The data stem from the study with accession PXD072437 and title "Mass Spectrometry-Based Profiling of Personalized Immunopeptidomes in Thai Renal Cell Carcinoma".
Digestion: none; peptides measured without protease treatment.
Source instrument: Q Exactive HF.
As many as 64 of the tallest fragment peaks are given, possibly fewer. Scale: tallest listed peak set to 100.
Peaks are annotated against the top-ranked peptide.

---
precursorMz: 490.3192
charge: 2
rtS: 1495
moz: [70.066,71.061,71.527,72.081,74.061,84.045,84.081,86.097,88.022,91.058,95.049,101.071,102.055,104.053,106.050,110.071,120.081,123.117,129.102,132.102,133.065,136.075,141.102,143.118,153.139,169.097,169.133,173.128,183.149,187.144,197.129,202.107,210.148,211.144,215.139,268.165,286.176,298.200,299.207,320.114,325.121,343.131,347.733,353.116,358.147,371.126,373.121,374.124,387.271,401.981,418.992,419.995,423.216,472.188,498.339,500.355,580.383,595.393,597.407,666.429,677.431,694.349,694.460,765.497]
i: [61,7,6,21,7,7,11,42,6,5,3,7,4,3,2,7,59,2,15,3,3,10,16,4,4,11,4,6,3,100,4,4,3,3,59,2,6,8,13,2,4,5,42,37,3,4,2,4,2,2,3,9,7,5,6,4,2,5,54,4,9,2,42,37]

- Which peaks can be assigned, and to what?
  y3 (387.271), y4 (500.355), y5 (597.407), y5++ (299.207), y6 (694.460), y6++ (347.733), y7 (765.497), b2 (215.139), b3 (286.176), y5-NH3 (580.383), y6-NH3 (677.431), b2-H2O (197.129), b3-H2O (268.165), a1 (74.061), a2 (187.144), int. AP-CO (141.102), int. AP (169.097), int. PL-CO (183.149), int. PL (211.144), Imm-P (70.066), Imm-V (72.081), Imm-L/I (86.097)

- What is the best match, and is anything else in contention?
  {"TLAPPLLRV": 0.99}

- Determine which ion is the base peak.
  m/z: 187.144 | Ion: a2 | Description: the first 2 residues (TL), charge 1+, minus CO

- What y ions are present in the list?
  y3, y4, y5, y6 and y7.